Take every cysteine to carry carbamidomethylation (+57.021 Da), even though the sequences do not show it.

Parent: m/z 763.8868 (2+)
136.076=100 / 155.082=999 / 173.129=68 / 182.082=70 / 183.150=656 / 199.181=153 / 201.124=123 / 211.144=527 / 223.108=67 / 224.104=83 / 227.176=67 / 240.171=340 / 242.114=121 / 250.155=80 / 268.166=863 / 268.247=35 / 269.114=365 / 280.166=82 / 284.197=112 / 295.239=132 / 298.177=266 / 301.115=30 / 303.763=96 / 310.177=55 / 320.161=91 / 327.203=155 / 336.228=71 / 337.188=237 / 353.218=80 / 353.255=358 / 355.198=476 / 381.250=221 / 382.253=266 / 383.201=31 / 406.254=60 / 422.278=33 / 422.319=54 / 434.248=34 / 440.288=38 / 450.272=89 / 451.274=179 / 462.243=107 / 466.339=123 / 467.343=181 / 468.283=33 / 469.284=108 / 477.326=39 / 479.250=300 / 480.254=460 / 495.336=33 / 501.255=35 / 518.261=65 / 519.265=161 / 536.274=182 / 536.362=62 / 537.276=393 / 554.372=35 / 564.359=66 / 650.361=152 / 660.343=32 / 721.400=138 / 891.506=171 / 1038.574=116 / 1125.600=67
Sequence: ANDTSFGLAAGVFTR - 85%; else something else - 15%
Chemical formula: C67H103N19O22 | Error: +4.3 ppm | Intensity explained: 6% | Residues the ladder does not order: A1-D3, G7-L8, A10-R15
Assigned peaks:
  301.12 b_3
  650.36 y_6
  721.40 y_7
  891.51 y_9
  1038.57 y_10
  1125.60 y_11

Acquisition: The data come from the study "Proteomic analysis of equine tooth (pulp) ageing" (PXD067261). The biological source of the sample is Equus caballus. Recorded for this sample: material: dental pulp of cheek tooth; extract: guanidine hydrochloride extract. The proteins had been digested by trypsin. Instrument used: Q Exactive HF.